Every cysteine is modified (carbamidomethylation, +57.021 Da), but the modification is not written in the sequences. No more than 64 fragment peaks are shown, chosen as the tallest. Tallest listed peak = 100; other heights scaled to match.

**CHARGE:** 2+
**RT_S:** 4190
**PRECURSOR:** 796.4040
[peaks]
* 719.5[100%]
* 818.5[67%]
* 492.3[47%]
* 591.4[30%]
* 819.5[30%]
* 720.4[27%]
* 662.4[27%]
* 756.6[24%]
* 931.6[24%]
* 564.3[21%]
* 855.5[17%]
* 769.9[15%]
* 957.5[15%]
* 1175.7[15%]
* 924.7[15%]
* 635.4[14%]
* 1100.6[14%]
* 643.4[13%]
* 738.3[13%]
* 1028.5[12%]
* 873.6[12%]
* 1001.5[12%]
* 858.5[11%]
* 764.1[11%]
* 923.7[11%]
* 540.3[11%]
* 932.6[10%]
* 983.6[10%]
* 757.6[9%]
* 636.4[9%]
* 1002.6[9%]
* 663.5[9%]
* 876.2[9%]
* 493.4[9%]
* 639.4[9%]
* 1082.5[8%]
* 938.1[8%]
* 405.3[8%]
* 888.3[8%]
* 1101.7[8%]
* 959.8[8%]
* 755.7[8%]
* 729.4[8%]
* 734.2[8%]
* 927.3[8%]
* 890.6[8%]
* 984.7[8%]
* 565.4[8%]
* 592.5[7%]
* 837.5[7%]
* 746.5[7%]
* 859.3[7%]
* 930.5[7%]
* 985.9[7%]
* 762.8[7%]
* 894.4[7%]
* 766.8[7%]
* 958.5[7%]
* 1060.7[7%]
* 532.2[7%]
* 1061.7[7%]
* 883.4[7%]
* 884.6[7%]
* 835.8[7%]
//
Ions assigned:
405.3 y3
492.3 y4
591.4 y5
662.4 y6
719.5 y7
818.5 y8
931.6 y9
1060.7 y10
1175.7 y11
532.2 b5
873.6 b8
930.5 b9
1001.5 b10
1100.6 b11
643.4 b6-H2O
855.5 b8-H2O
983.6 b10-H2O
493.4 y4 isotope
592.5 y5 isotope
663.5 y6 isotope
720.4 y7 isotope
819.5 y8 isotope
932.6 y9 isotope
984.7 b10-H2O isotope
1002.6 b10 isotope
1101.7 b11 isotope
Candidate: SESIDEIVGAVSVMR
Confidence: near certain, 99%
Calculated monoisotopic mass: 1590.7923 Da; Explained intensity: 59%; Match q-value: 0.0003

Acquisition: The digestion used trypsin. Fragment masses are of low resolution, good to about 0.5 m/z.